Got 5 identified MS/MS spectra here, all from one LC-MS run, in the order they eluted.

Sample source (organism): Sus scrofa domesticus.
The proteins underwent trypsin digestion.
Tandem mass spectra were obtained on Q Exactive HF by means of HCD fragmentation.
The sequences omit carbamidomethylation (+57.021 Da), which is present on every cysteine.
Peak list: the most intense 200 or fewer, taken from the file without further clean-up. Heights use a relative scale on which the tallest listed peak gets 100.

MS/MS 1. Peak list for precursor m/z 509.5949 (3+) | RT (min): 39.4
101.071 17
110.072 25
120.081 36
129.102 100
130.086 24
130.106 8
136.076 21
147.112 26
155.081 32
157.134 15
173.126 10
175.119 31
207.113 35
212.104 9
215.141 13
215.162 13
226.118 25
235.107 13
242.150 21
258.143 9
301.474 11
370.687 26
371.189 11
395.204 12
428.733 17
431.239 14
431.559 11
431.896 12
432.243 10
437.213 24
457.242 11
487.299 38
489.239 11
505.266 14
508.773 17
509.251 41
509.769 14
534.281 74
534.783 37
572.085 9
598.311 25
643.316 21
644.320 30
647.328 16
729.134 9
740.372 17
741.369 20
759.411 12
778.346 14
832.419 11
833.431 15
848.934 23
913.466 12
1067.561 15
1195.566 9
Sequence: FSPGAPGGPGSQPSRK
Confidence: 0.99
Lower-ranked matches: nothing close
Peaks accounted for: 101.07 Q immonium; 120.08 F immonium; 129.10 y1-H2O; 130.09 y1-NH3; 130.11 y1-H2O 13C; 147.11 y1; 207.11 a2; 212.10 PGG internal; 226.12 PGA internal; 235.11 b2; 428.73 y8(2+); 431.56 y14(3+); 431.90 y14(3+) 13C; 437.21 PGAPGG internal; 457.24 y9(2+); 487.30 y4; 534.28 y11(2+); 534.78 y11(2+) 13C; 598.31 y13(2+); 759.41 y7; 1067.56 y11

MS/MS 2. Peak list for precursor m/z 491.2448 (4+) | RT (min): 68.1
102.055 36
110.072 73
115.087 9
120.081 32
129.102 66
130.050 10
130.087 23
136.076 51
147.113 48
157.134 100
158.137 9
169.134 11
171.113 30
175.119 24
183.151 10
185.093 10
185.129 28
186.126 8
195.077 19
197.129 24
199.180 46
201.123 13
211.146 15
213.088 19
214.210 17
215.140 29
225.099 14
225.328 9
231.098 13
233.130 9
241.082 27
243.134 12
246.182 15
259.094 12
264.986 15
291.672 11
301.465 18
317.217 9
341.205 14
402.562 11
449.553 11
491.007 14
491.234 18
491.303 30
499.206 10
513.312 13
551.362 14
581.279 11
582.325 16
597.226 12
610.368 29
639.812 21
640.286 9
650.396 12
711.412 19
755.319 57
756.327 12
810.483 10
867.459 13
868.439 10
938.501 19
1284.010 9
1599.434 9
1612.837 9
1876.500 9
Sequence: ALEEEIDSHAADVHQAVK
Confidence: 0.90
Lower-ranked matches: nothing close
Peaks accounted for: 102.06 E immonium; 110.07 H immonium; 129.10 y1-H2O; 130.09 y1-NH3; 147.11 y1; 157.13 a2; 158.14 a2 13C; 185.13 b2; 246.18 y2; 291.67 y5(2+); 317.22 y3; 341.21 y6(2+); 582.33 y5; 867.46 y8; 938.50 y9

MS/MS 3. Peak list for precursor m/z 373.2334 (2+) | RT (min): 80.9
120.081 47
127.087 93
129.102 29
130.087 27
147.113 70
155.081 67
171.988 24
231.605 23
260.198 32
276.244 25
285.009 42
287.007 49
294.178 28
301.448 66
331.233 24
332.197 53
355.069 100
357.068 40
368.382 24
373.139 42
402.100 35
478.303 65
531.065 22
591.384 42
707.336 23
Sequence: GPIFALK
Confidence: 0.99
Lower-ranked matches: nothing close
Peaks accounted for: 120.08 F immonium; 127.09 a2; 129.10 y1-H2O; 130.09 y1-NH3; 147.11 y1; 155.08 b2; 260.20 y2; 331.23 y3; 332.20 IFA internal; 478.30 y4; 591.38 y5

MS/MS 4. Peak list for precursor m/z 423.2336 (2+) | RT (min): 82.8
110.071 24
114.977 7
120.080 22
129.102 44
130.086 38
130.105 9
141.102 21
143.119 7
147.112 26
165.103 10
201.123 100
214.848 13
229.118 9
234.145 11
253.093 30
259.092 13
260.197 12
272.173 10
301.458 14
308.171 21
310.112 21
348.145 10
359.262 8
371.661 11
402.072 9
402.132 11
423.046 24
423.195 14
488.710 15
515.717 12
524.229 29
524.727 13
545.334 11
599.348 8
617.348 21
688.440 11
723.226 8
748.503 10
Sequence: DLEEVLK
Confidence: 0.95
Lower-ranked matches: nothing close
Peaks accounted for: 129.10 y1-H2O; 130.09 y1-NH3; 130.11 y1-H2O 13C; 147.11 y1; 201.12 a2; 229.12 b2; 260.20 y2; 359.26 y3; 617.35 y5

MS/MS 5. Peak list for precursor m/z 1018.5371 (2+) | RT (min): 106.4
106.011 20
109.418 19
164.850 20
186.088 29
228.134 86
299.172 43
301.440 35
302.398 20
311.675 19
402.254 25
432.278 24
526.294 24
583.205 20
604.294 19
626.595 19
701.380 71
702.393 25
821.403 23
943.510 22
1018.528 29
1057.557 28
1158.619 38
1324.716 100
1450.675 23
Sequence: VQANLDAPGINLEGPDATIK
Confidence: 0.90
Lower-ranked matches: nothing close
Peaks accounted for: 186.09 AN internal; 228.13 b2; 299.17 b3; 432.28 y4; 526.29 b5; 701.38 y7; 943.51 y9; 1057.56 y10; 1324.72 y13